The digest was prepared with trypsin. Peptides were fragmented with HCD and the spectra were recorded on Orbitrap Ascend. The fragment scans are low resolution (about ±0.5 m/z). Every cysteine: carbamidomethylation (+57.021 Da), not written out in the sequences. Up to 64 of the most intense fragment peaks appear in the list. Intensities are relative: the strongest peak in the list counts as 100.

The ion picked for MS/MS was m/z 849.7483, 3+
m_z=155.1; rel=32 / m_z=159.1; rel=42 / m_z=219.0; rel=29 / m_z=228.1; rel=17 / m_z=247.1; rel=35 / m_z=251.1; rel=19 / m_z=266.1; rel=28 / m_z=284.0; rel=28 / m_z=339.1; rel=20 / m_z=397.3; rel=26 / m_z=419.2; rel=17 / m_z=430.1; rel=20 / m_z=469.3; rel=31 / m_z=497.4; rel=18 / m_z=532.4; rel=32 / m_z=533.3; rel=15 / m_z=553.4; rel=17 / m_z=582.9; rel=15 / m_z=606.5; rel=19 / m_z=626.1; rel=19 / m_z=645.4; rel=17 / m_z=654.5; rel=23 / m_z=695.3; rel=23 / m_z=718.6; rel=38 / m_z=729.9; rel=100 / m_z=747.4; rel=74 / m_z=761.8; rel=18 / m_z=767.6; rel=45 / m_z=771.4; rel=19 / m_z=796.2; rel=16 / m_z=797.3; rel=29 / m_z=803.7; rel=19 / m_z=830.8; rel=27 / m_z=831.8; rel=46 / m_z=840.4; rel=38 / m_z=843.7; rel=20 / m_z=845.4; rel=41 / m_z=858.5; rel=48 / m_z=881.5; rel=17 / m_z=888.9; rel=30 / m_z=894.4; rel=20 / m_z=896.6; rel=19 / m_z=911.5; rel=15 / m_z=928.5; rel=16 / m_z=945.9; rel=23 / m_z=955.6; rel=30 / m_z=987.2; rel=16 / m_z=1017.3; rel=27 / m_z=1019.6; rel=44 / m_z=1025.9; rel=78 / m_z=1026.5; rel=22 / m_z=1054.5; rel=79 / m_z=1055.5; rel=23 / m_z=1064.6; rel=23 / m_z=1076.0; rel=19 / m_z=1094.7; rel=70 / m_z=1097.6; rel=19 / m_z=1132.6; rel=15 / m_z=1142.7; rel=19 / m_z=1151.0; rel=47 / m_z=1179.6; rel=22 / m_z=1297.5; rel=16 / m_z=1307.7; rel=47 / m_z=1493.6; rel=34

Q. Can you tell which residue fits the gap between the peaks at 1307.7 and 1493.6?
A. For a gap of 185.9, the match is tryptophan (W), with residue mass 186.1.

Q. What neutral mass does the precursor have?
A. A neutral mass of 2546.223 Da follows from (m/z − 1.00728) × 3.

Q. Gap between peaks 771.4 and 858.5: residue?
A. A gap of 87.1 fits serine (S), residue mass 87.0.

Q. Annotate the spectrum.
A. 155.1 (y1 +K[Label:13C(6)15N(2)]); 397.3 (y3 +LE); 928.5 (y7); 1064.6 (y8 +K[Label:13C(6)15N(2)]); 1179.6 (y9 +D); 626.1 (y10^2+ +A); 1307.7 (y11 +G); 654.5 (y11^2+); 1493.6 (y12 +W); 747.4 (y12^2+); 797.3 (y13^2+ +V); 845.4 (y14^2+ +P); 888.9 (y15^2+ +S); 1025.9 (y17^2+ +CN); 1094.7 (y18^2+ +H); 1151.0 (y19^2+ +I); 247.1 (b2 +FV); 497.4 (b4 +IH); 771.4 (b6 +CN); 858.5 (b7 +S); 1054.5 (b9 +PV); 1297.5 (b11 +WG); 1019.6 (b17^2+); 1076.0 (b18^2+ +L); 1132.6 (b19^2+ +L); 266.1 (y2-18); 645.4 (y11-18^2+); 840.4 (b7-18); 881.5 (b15-18^2+); 469.3 (a4 or b8-18^2+); 945.9 (y16^2+ or b16-18^2+); 159.1 (W immonium); 1055.5 (b9 isotope)

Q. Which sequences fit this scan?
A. FVIHCNSPVWGADK[Label:13C(6)15N(2)]CEELLEK[Label:13C(6)15N(2)]
Conf.: secure, 99%

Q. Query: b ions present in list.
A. b2, b4, b6, b7, b9, b11, b17, b18 and b19.

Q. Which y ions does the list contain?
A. y1, y3, y7, y8, y9, y10, y11, y12, y13, y14, y15, y17, y18 and y19.

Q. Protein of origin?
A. Core histone macro-H2A.1 (MACROH2A1, O75367), residues 269 to 289.

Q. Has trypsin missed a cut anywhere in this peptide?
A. Zero.